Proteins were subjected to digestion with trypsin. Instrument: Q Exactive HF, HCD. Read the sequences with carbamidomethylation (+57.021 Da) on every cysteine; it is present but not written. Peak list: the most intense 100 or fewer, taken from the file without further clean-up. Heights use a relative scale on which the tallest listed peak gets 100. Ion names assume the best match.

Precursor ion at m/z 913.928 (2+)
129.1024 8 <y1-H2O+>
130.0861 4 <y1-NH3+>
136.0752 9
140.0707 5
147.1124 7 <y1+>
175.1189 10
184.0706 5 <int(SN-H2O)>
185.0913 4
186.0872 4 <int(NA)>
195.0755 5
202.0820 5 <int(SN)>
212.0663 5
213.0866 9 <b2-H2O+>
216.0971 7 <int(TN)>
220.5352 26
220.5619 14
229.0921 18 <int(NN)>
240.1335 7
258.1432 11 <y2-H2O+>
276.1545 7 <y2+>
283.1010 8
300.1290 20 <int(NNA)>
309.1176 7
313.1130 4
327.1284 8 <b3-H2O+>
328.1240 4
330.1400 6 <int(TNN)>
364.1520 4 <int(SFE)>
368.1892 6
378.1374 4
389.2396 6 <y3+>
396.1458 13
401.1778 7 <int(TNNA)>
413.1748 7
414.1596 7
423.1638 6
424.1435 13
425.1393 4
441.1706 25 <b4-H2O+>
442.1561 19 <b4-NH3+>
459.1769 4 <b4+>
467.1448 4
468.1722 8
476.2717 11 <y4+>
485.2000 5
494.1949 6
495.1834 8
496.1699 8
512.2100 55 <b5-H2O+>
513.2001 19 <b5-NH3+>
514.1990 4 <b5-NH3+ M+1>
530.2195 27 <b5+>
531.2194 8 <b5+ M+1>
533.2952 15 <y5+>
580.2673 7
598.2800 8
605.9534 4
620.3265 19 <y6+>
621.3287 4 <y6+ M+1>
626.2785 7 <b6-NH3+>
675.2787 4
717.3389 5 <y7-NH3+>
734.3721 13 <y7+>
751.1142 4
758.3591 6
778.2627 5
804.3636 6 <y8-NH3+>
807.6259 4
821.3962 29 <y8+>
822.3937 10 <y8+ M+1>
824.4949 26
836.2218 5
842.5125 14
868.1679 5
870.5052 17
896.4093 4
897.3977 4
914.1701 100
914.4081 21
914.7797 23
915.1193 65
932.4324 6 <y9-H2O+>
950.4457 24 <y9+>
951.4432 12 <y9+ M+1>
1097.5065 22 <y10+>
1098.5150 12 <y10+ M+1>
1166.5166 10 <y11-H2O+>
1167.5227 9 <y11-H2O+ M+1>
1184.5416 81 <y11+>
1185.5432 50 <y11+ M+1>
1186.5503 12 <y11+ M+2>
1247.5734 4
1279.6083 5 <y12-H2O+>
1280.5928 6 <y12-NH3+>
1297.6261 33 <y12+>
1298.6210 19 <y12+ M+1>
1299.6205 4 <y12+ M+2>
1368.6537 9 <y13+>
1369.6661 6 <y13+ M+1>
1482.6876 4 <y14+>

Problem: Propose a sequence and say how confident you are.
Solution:
* ETNNAISFESNSGSLEK 0.99

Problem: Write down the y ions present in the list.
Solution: y1, y2, y3, y4, y5, y6, y7, y8, y9, y10, y11, y12, y13 and y14.

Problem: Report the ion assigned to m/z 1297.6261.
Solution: m/z: 1297.6261 | Ion: y12+ | Description: the last 12 residues (ISFESNSGSLEK), charge 1+